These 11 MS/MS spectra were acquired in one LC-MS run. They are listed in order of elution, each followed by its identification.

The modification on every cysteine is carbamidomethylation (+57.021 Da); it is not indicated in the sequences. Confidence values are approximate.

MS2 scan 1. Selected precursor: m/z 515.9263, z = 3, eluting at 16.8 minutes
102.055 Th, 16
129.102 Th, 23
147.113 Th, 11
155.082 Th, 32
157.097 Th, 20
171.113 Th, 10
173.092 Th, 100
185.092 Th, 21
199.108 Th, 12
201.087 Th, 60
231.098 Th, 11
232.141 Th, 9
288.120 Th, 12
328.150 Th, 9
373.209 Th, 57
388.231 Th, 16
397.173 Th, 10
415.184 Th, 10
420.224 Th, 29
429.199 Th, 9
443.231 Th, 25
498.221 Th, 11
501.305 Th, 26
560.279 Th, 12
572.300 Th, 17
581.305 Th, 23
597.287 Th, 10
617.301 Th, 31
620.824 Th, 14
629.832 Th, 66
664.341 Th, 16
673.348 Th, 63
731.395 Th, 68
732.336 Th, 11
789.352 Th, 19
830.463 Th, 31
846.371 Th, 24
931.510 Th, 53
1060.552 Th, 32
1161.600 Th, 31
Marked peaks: 147.113 -> y1 +K, 373.209 -> y3 +PE, 501.305 -> y4 +K, 731.395 -> y6 +TE, 830.463 -> y7 +V, 931.510 -> y8 +T, 1060.552 -> y9 +E, 1161.600 -> y10 +T, 581.305 -> y10^2+, 629.832 -> y11^2+ +P, 420.224 -> y11^3+, 673.348 -> y12^2+ +S, 201.087 -> b2 +AE, 288.120 -> b3 +S, 129.102 -> y1-H2O, 572.300 -> y10-H2O^2+, 620.824 -> y11-H2O^2+, 664.341 -> y12-H2O^2+, 173.092 -> a2, 157.097 -> int. SP-CO, 171.113 -> int. PT-CO, 185.092 -> int. SP, 199.108 -> int. PT, 231.098 -> int. TE, 328.150 -> int. PTE, 415.184 -> int. ESPT, 429.199 -> int. PTET, 102.055 -> imm. E
Interpretation: AESPTETVTEKPEK
ID confidence: near certain
Intensity explained: 80% | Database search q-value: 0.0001

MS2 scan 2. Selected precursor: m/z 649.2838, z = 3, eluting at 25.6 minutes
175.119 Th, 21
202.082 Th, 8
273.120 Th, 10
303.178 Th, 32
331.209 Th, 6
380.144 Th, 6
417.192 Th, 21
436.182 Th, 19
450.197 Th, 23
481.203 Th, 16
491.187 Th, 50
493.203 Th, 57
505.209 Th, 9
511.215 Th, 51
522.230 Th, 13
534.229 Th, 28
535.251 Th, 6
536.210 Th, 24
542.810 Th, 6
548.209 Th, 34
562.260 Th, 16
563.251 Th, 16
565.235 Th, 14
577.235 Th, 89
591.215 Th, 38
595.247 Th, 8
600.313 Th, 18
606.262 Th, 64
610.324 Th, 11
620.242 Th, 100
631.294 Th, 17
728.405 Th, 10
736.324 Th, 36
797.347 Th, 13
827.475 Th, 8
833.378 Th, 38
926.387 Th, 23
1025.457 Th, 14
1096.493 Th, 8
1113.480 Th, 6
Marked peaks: 175.119 -> y1 +R, 303.178 -> y2 +Q, 562.260 -> y5 +GSD, 736.324 -> y7 +SS, 833.378 -> y8 +P, 417.192 -> y8^2+, 610.324 -> b7, 1113.480 -> b12, 273.120 -> y5-NH3^2+, 595.247 -> y12-H2O^2+
Interpretation: AGEGPVVEDGDSPSSGSDQR
ID confidence: very likely
Intensity explained: 20% | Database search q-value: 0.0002

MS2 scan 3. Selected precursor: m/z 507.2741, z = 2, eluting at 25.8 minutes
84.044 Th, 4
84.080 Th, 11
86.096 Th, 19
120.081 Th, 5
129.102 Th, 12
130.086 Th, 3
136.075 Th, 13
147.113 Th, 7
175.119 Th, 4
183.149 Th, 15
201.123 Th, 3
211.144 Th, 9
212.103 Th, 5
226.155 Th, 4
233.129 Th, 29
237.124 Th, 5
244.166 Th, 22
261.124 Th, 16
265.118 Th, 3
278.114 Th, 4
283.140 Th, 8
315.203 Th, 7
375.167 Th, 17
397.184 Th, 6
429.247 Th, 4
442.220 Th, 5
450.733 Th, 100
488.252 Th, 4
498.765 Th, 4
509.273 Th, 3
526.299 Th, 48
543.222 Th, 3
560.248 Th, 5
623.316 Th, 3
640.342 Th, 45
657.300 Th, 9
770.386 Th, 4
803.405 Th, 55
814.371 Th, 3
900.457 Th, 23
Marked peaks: 147.113 -> y1 +K, 244.166 -> y2 +P, 315.203 -> y3 +A, 429.247 -> y4 +N, 526.299 -> y5 +P, 640.342 -> y6 +N, 803.405 -> y7 +Y, 900.457 -> y8 +P, 450.733 -> y8^2+, 211.144 -> b2 +LP, 488.252 -> b4 +YN, 770.386 -> b7 +PNA, 129.102 -> y1-H2O, 130.086 -> y1-NH3, 226.155 -> y2-H2O, 509.273 -> y5-NH3, 623.316 -> y6-NH3, 442.220 -> y8-NH3^2+, 183.149 -> a2, 498.765 -> parent-NH3^2+, 212.103 -> int. NP, 233.129 -> int. PY-CO, 261.124 -> int. PY, 278.114 -> int. YN, 283.140 -> int. PNA, 375.167 -> int. PYN, 397.184 -> int. NPNA, 657.300 -> int. PYNPNA, 84.080 -> imm. K-NH3, 86.096 -> imm. L/I, 136.075 -> imm. Y
Interpretation: LPYNPNAPK
ID confidence: near certain
Intensity explained: 93% | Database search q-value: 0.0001

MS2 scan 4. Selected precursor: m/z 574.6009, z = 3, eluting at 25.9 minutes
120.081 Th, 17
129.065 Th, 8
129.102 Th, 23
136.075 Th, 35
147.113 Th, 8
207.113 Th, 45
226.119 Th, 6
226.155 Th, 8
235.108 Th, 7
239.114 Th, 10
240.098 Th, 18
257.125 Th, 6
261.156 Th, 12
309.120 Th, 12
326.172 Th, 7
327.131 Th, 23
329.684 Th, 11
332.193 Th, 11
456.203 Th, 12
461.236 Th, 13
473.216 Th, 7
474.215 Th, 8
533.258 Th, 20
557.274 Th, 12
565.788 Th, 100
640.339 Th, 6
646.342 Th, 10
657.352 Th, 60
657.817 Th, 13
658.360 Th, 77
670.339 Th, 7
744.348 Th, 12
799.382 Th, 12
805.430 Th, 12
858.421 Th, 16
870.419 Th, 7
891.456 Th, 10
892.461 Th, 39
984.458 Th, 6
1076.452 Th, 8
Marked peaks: 147.113 -> y1 +K, 533.258 -> y5, 646.342 -> y6 +L, 858.421 -> y8 +PD, 744.348 -> y14^2+, 235.108 -> b2 +AY, 1076.452 -> b10, 129.102 -> y1-H2O, 207.113 -> a2, 326.172 -> int. PDL, 136.075 -> imm. Y
Interpretation: AYSSPKDDPDLGAEEK
ID confidence: very likely
Intensity explained: 26% | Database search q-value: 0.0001
Likely interfering peptide: QQSFPVEANK, 2+, precursor 574.29. Ions: 257.125 -> b2, 261.156 -> y2, 332.193 -> y3, 461.236 -> y4, 657.352 -> y6, 891.456 -> y8

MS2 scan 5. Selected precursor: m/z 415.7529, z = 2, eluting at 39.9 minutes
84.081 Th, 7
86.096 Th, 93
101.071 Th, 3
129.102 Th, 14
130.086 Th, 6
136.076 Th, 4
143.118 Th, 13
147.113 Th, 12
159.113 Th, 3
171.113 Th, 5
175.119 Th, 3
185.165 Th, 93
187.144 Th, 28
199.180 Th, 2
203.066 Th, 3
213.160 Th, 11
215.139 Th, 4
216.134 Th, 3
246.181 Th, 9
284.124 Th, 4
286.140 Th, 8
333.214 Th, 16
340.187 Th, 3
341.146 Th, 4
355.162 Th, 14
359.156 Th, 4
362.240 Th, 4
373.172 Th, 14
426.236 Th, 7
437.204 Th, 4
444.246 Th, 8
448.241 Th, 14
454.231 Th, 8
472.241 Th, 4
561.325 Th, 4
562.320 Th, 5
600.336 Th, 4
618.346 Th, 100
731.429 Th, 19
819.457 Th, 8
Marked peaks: 147.113 -> y1 +K, 246.181 -> y2 +V, 333.214 -> y3 +S, 448.241 -> y4 +D, 561.325 -> y5 +I, 618.346 -> y6 +G, 731.429 -> y7 +I, 213.160 -> b2 +VI, 129.102 -> y1-H2O, 130.086 -> y1-NH3, 600.336 -> y6-H2O, 185.165 -> a2, 143.118 -> int. IG-CO, 171.113 -> int. IG, 203.066 -> int. DS, 286.140 -> int. GID, 373.172 -> int. GIDS, 84.081 -> imm. K-NH3, 86.096 -> imm. L/I
Interpretation: VIGIDSVK
ID confidence: near certain
Intensity explained: 78% | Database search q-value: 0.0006

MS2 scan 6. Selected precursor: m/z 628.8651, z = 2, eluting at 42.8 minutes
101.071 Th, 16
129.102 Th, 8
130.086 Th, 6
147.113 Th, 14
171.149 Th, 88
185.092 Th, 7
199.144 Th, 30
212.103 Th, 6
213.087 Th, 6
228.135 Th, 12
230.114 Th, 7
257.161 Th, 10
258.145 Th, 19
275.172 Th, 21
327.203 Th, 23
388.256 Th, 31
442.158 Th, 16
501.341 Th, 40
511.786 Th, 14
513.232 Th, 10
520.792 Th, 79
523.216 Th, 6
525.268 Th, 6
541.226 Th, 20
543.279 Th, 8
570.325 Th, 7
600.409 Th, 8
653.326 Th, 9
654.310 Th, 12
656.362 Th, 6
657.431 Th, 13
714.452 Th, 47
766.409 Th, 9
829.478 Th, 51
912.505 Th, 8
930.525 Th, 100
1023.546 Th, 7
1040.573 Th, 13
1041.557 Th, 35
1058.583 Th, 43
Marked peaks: 147.113 -> y1 +K, 275.172 -> y2 +Q, 388.256 -> y3 +L, 501.341 -> y4 +L, 600.409 -> y5 +V, 657.431 -> y6 +G, 714.452 -> y7 +G, 829.478 -> y8 +D, 930.525 -> y9 +T, 1058.583 -> y10 +Q, 199.144 -> b2 +VV, 327.203 -> b3 +Q, 543.279 -> b5 +TD, 129.102 -> y1-H2O, 130.086 -> y1-NH3, 257.161 -> y2-H2O, 258.145 -> y2-NH3, 1040.573 -> y10-H2O, 1041.557 -> y10-NH3, 520.792 -> y10-H2O^2+, 570.325 -> y11-H2O^2+, 525.268 -> b5-H2O, 171.149 -> a2, 212.103 -> int. QT-H2O, 228.135 -> int. VQ, 230.114 -> int. QT, 101.071 -> imm. Q
Interpretation: VVQTDGGVLLQK
ID confidence: near certain
Intensity explained: 85% | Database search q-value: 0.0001

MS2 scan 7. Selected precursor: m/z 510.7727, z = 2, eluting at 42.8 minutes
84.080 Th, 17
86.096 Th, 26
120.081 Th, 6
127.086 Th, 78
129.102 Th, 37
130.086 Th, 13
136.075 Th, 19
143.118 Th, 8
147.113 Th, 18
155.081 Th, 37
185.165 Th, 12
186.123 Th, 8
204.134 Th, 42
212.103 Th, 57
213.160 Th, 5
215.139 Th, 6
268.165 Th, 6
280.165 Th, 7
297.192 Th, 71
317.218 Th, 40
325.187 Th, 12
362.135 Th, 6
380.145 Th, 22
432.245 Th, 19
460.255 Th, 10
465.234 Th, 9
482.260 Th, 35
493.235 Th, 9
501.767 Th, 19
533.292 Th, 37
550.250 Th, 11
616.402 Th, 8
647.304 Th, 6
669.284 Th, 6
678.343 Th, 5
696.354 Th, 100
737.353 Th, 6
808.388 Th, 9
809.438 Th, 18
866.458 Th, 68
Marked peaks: 147.113 -> y1 +K, 204.134 -> y2 +G, 317.218 -> y3 +I, 432.245 -> y4 +D, 533.292 -> y5 +T, 696.354 -> y6 +Y, 809.438 -> y7 +L, 866.458 -> y8 +G, 482.260 -> y9^2+ +P, 155.081 -> b2 +GP, 212.103 -> b3 +G, 325.187 -> b4 +L, 129.102 -> y1-H2O, 130.086 -> y1-NH3, 186.123 -> y2-H2O, 678.343 -> y6-H2O, 127.086 -> a2, 297.192 -> a4, 501.767 -> parent-H2O^2+, 268.165 -> int. PGL, 362.135 -> int. YTD-H2O, 380.145 -> int. YTD, 647.304 -> int. PGLYTD, 84.080 -> imm. K-NH3, 86.096 -> imm. L/I, 136.075 -> imm. Y
Interpretation: GPGLYTDIGK
ID confidence: near certain
Intensity explained: 88% | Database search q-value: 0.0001

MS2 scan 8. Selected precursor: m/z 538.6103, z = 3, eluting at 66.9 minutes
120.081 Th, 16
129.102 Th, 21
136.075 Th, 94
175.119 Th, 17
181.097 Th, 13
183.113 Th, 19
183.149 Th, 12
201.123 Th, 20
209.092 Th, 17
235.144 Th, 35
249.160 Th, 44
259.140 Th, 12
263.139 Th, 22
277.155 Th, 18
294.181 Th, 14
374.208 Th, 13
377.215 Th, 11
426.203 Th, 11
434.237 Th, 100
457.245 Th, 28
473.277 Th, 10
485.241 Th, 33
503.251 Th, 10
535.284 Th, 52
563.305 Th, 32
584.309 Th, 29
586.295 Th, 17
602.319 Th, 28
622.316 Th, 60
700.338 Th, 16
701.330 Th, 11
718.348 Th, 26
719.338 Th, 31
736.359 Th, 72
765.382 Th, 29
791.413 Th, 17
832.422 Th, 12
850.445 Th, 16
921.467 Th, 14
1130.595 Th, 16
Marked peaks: 175.119 -> y1 +R, 377.215 -> y3 +TT, 434.237 -> y4 +G, 535.284 -> y5 +T, 622.316 -> y6 +S, 736.359 -> y7 +N, 503.251 -> b4, 602.319 -> b5 +V, 765.382 -> b6 +Y, 259.140 -> y2-NH3, 718.348 -> y7-H2O, 719.338 -> y7-NH3, 832.422 -> y8-NH3, 209.092 -> b2-H2O, 485.241 -> b4-H2O, 584.309 -> b5-H2O, 235.144 -> int. YV-CO, 249.160 -> int. IY-CO, 263.139 -> int. YV, 277.155 -> int. IY, 374.208 -> int. PIY, 426.203 -> int. YVY, 473.277 -> int. PIYV, 136.075 -> imm. Y
Interpretation: EPIYVYINSTGTTR
ID confidence: near certain
Intensity explained: 74% | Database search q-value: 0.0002

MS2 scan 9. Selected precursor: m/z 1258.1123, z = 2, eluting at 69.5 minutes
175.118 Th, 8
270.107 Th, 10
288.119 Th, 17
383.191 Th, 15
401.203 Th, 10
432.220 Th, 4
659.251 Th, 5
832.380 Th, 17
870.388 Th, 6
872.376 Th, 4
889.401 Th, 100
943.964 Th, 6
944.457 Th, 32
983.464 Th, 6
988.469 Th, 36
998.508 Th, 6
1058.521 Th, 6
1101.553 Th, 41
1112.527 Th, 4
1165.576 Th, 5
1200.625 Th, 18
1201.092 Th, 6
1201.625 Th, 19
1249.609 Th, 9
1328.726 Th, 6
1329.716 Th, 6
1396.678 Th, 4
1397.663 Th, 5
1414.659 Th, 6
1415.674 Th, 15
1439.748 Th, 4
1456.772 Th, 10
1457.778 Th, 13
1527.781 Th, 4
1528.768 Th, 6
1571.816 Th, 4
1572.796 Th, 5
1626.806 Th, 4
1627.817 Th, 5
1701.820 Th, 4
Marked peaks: 175.118 -> y1 +R, 432.220 -> y3 +QE, 832.380 -> y7, 889.401 -> y8 +G, 988.469 -> y9 +V, 1101.553 -> y10 +L, 1200.625 -> y11 +V, 1328.726 -> y12 +K, 1456.772 -> y13 +Q, 1571.816 -> y14 +D, 943.964 -> y17^2+ +GEE, 288.119 -> b3 +DAT, 401.203 -> b4 +L, 1414.659 -> b13, 1626.806 -> b15 +LV, 872.376 -> y8-NH3, 1439.748 -> y13-NH3, 270.107 -> b3-H2O, 383.191 -> b4-H2O, 1396.678 -> b13-H2O, 1397.663 -> b13-NH3, 1249.609 -> parent-NH3^2+, 1201.625 -> y11 13C, 1457.778 -> y13 13C, 1627.817 -> b15 13C
Interpretation: DATLLDGEEDQKVLVGPSSEQER
ID confidence: near certain
Intensity explained: 77% | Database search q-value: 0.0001

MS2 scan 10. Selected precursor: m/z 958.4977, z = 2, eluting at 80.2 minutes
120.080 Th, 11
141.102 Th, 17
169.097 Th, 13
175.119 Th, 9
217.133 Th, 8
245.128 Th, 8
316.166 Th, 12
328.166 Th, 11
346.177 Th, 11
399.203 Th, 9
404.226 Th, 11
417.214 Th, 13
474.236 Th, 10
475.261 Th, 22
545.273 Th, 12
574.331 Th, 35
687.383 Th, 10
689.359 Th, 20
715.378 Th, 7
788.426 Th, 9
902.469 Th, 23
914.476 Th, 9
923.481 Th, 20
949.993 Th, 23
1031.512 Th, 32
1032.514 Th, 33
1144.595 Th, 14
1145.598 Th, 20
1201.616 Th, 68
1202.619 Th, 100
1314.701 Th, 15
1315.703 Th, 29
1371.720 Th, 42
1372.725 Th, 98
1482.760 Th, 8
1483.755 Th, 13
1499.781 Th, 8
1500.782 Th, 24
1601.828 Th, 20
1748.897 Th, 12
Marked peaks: 175.119 -> y1 +R, 404.226 -> y3 +TQ, 475.261 -> y4 +A, 574.331 -> y5 +V, 689.359 -> y6 +D, 788.426 -> y7 +V, 902.469 -> y8 +N, 1031.512 -> y9 +E, 1144.595 -> y10 +L, 1201.616 -> y11 +G, 1314.701 -> y12 +L, 1371.720 -> y13 +G, 1499.781 -> y14 +Q, 169.097 -> b2 +AP, 316.166 -> b3 +F, 417.214 -> b4 +T, 545.273 -> b5 +Q, 715.378 -> b7 +GL, 1482.760 -> y14-NH3, 399.203 -> b4-H2O, 141.102 -> a2, 687.383 -> a7, 217.133 -> int. PF-CO, 245.128 -> int. PF, 328.166 -> int. PFT-H2O, 346.177 -> int. PFT, 474.236 -> int. PFTQ, 120.080 -> imm. F, 1032.514 -> y9 13C, 1145.598 -> y10 13C, 1202.619 -> y11 13C, 1483.755 -> y14-NH3 13C
Interpretation: APFTQGLGLENVDVATQR
ID confidence: near certain
Intensity explained: 73% | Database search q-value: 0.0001

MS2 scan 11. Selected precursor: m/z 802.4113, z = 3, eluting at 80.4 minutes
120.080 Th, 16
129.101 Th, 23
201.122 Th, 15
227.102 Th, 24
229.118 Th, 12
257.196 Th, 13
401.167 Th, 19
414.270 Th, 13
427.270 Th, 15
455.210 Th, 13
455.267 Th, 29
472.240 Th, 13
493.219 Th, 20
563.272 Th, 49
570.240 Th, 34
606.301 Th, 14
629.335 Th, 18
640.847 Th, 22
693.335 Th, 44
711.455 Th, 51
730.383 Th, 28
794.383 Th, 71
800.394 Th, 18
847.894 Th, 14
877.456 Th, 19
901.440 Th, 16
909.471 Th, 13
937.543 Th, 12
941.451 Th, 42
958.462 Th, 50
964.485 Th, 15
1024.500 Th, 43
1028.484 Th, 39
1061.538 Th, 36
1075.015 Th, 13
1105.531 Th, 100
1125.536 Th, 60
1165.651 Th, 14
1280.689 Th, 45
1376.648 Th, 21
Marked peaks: 493.219 -> y4, 606.301 -> y5 +L, 693.335 -> y6 +S, 794.383 -> y7 +T, 941.451 -> y8 +F, 1028.484 -> y9 +S, 1125.536 -> y10 +P, 563.272 -> y10^2+, 847.894 -> y15^2+, 1075.015 -> y19^2+, 257.196 -> b2 +KK, 129.101 -> b2^2+, 711.455 -> b6, 937.543 -> b8 +PE, 1280.689 -> b11 +IDD, 640.847 -> b11^2+, 629.335 -> y6-CH4SO, 730.383 -> y7-CH4SO, 877.456 -> y8-CH4SO, 964.485 -> y9-CH4SO, 1061.538 -> y10-CH4SO, 201.122 -> int. SL, 227.102 -> int. PE, 455.267 -> int. PPFI, 570.240 -> int. PEIDD, 120.080 -> imm. F
Interpretation: KKPPFIPEIDDPSFTSLM(+15.99)GNR
ID confidence: near certain
Intensity explained: 68% | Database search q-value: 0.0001
Likely interfering peptide: VEDGVFGTSGGFGFTK, 2+, precursor 802.88. Ions: 229.118 -> b2, 401.167 -> b4, 800.394 -> y8, 901.440 -> y9, 958.462 -> y10, 1105.531 -> y11, 1376.648 -> y14

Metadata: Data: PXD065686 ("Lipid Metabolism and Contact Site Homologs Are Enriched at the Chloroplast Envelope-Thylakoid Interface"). The sample originates from Lathyrus oleraceus. Pea chloroplasts were lysed, and membranes were separated on discontinuous then continuous sucrose gradients. Fractions were TCA-precipitated, gel-loaded and digested in-gel with trypsin. Peptides were run by nano-LC-MS/MS on a CSH C18 column with an Orbitrap Eclipse and searched with Mascot. The digestion used trypsin. Instrument for these spectra: Orbitrap Eclipse.